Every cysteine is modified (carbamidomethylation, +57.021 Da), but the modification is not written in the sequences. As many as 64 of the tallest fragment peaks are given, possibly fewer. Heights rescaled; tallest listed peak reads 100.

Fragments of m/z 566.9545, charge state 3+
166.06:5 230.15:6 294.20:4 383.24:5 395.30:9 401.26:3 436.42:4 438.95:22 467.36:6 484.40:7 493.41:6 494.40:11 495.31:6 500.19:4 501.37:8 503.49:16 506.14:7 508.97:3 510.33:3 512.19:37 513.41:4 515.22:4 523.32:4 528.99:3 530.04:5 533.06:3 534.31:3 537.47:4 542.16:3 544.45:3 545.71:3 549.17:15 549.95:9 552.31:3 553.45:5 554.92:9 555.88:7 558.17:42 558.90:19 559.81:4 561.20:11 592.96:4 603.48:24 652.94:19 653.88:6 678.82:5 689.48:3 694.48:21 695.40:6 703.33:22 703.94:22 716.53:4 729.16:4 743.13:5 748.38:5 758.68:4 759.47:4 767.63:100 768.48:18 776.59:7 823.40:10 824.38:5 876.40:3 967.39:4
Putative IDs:
1. FPRPSYQEEAVTKF, probability 0.99
Mods: none | Molecular formula: C79H115N19O23 | Theoretical neutral mass: 1697.8413 Da | Error: +0.2 ppm | Explained intensity: 63% | Bond coverage: 10 of 13 | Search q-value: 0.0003 | Protein's organism: Homo sapiens | Measured neutral mass: 1697.842 Da | Peptide ends: one end was not made by the enzyme
Interpreted peaks: y1 = 166.06, y2 = 294.20, b3-H2O = 383.24, y3 = 395.30, b3 = 401.26, b7(2+) = 438.95, y4 = 494.40, b8(2+) = 503.49, b13(3+) = 512.19, y9(2+) = 558.17, b9-H2O(2+) = 558.90, precursor-H2O(3+) = 561.20, b10(2+) = 603.48, b11(2+) = 652.94, y6 = 694.48, y6 M+1 = 695.40, b12(2+) = 703.33, b6 = 748.38, b13(2+) = 767.63, y13(2+) = 776.59, y7 = 823.40, y7 M+1 = 824.38, b7 = 876.40

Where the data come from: The material is from Homo sapiens. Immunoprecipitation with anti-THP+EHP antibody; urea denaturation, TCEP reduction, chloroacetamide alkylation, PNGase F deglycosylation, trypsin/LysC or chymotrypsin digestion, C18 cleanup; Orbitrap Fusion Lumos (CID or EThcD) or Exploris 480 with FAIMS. Experimental condition: method: Orbitrap Fusion Lumos, chymotrypsin digest, CID. Digest: chymotrypsin. The technique used to fragment the peptides was CID. Fragment masses are of low resolution, good to about 0.5 m/z.